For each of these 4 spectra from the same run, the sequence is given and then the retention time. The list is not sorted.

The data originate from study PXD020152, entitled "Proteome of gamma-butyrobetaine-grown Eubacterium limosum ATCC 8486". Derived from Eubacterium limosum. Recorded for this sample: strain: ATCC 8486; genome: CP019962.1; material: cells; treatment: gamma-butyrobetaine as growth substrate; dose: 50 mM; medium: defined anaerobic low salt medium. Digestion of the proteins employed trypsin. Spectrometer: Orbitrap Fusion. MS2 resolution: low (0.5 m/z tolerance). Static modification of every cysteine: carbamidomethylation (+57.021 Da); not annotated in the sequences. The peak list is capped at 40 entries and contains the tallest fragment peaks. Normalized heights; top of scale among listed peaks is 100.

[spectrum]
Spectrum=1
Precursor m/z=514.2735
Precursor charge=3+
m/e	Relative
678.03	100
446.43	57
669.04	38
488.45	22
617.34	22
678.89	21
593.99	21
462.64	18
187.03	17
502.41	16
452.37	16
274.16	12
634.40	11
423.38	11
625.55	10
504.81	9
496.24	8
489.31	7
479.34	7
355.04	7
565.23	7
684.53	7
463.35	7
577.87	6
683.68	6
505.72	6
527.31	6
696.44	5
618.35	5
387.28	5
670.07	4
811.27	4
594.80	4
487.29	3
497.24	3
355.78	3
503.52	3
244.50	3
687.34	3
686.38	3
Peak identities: 274.16 (y2), 387.28 (y3), 617.34 (y5), 423.38 (y7^2), 593.99 (y10^2), 678.03 (y12^2), 187.03 (b2), 355.04 (b4), 565.23 (b6), 696.44 (b7), 811.27 (b8), 462.64 (b9^2), 527.31 (b10^2), 577.87 (b11^2), 634.40 (b12^2), 669.04 (y12-18^2), 625.55 (b12-18^2), 488.45 (y4 or y8^2), 618.35 (y5+i)
Peptide matches:
1. GEPAPIMDIETIVR, probability 0.99
tR = 35.7 min

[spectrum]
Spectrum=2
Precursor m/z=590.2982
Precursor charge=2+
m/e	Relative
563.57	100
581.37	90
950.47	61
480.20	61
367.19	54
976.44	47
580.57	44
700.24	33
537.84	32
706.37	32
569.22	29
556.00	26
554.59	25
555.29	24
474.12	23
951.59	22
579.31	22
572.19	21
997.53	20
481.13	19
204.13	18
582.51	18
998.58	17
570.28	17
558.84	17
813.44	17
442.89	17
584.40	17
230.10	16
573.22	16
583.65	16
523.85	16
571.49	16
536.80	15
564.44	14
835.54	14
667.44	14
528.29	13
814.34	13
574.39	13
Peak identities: 204.13 (y2), 367.19 (y3), 480.20 (y4), 706.37 (y6), 835.54 (y7), 950.47 (y8), 230.10 (b2), 474.12 (b4), 700.24 (b6), 813.44 (b7), 976.44 (b8), 569.22 (b5-18), 581.37 (precursor-18^2), 481.13 (y4+i), 951.59 (y8+i)
Peptide matches:
1. NDDEIILYGK, probability 0.99
tR = 28.2 min

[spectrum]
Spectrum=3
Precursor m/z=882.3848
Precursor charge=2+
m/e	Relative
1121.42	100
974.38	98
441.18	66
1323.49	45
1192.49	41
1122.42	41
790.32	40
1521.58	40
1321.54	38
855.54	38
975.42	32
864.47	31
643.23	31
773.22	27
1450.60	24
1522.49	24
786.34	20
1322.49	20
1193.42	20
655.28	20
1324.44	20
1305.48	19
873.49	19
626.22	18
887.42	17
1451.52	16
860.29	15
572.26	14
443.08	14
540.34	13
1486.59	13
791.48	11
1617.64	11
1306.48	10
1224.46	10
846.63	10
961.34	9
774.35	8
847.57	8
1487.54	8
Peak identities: 441.18 (y3), 540.34 (y4), 655.28 (y5), 786.34 (y6), 887.42 (y7), 974.38 (y8), 1121.42 (y9), 1192.49 (y10), 1321.54 (y11), 1450.60 (y12), 1521.58 (y13), 443.08 (b4), 572.26 (b5), 643.23 (b6), 790.32 (b7), 1224.46 (b11), 1323.49 (b12), 1486.59 (b13), 1617.64 (b14), 626.22 (b6-17), 773.22 (b7-17), 860.29 (b8-17), 961.34 (b9-17), 1305.48 (b12-18), 873.49 (precursor-18^2), 774.35 (b7-17+i), 791.48 (b7+i), 975.42 (y8+i), 1122.42 (y9+i), 1193.42 (y10+i), 1322.49 (y11+i), 1324.44 (b12+i), 1451.52 (y12+i), 1487.54 (b13+i), 1522.49 (y13+i)
Peptide matches:
1. NQAEEAFSTMDVYMK, probability 0.99
tR = 33.1 min

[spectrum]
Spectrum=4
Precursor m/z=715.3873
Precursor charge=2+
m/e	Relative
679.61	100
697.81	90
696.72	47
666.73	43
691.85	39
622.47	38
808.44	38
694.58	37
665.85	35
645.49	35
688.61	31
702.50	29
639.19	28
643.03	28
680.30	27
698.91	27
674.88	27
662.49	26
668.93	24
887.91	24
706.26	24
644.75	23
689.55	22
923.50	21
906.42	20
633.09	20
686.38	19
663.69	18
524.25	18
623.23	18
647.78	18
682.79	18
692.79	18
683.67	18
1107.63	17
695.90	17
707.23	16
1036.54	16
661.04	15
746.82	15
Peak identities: 524.25 (y4), 680.30 (y6), 808.44 (y8), 923.50 (y9), 1036.54 (y10), 1107.63 (y11), 622.47 (b6), 906.42 (b10), 662.49 (y6-18), 706.26 (precursor-18^2)
Peptide matches:
1. GQHAIDGAGVHLVR, probability 0.99
tR = 23.3 min